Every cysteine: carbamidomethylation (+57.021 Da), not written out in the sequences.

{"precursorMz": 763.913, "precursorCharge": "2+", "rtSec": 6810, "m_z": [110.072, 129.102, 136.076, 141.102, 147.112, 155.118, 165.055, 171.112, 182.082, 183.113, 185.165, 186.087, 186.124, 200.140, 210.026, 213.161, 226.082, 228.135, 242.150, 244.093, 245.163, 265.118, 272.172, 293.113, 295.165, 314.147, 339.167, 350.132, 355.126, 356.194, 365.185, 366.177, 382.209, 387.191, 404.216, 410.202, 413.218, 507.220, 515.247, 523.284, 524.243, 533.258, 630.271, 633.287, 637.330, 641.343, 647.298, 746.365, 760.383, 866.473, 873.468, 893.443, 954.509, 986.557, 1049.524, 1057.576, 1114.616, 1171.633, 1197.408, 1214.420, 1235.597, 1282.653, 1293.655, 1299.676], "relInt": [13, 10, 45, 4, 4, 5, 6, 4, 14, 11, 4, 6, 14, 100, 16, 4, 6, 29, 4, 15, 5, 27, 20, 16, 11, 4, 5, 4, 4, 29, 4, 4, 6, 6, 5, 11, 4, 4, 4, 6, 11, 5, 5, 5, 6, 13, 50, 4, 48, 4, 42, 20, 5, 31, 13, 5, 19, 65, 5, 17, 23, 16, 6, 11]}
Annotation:
mz,ion
129.10,y1-H2O
147.11,y1
186.09,internal-QG
200.14,a2
226.08,internal-NE-H2O
228.14,b2
242.15,internal-LQ
244.09,internal-NE
314.15,internal-QGGA
339.17,b3-NH3
356.19,b3
387.19,y3-NH3
404.22,y3
413.22,b4
515.25,y4-H2O
524.24,b6-NH3
533.26,y4
630.27,y5-NH3
637.33,b7-NH3
641.34,y12-H2O++
647.30,y5
760.38,y6
873.47,y7
986.56,y8
1057.58,y9
1114.62,y10
1171.63,y11
1282.65,y12-NH3
1299.68,y12
Plausible peptides: {"NLQGGALLINEQEK": "50%", "NIQGGALLINEQEK": "50%"}
These differ only by I and L, which have the same mass.
Observed mass: 1525.811 Da

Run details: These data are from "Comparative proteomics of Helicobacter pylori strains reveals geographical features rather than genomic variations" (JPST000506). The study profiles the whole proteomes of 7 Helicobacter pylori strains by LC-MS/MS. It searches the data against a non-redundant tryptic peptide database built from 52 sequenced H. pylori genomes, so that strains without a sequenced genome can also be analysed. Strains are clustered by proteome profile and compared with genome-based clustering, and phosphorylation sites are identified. Experimental condition: organism: Helicobacter pylori. Proteins were subjected to digestion with trypsin.